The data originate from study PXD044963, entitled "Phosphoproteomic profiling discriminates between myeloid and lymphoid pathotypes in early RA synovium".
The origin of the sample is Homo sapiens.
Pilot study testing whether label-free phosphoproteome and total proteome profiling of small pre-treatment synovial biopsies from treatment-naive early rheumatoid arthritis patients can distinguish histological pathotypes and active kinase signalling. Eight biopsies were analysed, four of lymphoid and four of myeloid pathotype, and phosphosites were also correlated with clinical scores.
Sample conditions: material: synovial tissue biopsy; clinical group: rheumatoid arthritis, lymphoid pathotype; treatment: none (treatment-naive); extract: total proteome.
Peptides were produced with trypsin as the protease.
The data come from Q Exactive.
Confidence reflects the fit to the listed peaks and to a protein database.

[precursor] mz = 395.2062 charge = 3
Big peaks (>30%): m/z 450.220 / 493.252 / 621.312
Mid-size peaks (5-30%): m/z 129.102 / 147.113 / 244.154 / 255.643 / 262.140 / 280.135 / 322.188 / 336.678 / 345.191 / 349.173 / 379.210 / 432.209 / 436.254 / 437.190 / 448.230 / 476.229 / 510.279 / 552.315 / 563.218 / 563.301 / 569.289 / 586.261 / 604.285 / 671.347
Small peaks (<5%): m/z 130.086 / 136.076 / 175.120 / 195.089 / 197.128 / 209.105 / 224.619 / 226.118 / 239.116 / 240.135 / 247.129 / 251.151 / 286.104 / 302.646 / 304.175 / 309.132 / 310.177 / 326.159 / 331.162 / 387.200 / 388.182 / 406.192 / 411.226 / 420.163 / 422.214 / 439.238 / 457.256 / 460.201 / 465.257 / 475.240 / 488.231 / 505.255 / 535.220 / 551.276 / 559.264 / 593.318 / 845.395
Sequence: ALHGNQITSDK
ID confidence: 0.99
Mods: none; Molecular formula: C49H82N16O18; Theoretical neutral mass: 1182.5993 Da; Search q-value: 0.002; Protein: Fibromodulin (FMOD, Q06828); Position in protein: 135-145; Species: Homo sapiens; Peptide ends: one end was not made by the enzyme
Peak assignments: {"y1-H2O": 129.102, "y1-NH3": 130.086, "y1": 147.113, "internal HG": 195.089, "b5++": 247.129, "internal LH": 251.151, "y2": 262.140, "b6-NH3++": 302.646, "b3-H2O": 304.175, "internal HGN": 309.132, "b3": 322.188, "y3-H2O": 331.162, "y3": 349.173, "b4": 379.210, "internal LHGN": 422.214, "y4-H2O": 432.209, "internal HGNQ": 437.190, "y4": 450.220, "a5": 465.257, "b5-H2O": 475.240, "b5-NH3": 476.229, "b5": 493.252, "y5": 563.301, "a6": 593.318, "b6-NH3": 604.285, "b6": 621.312, "y8-NH3": 845.395}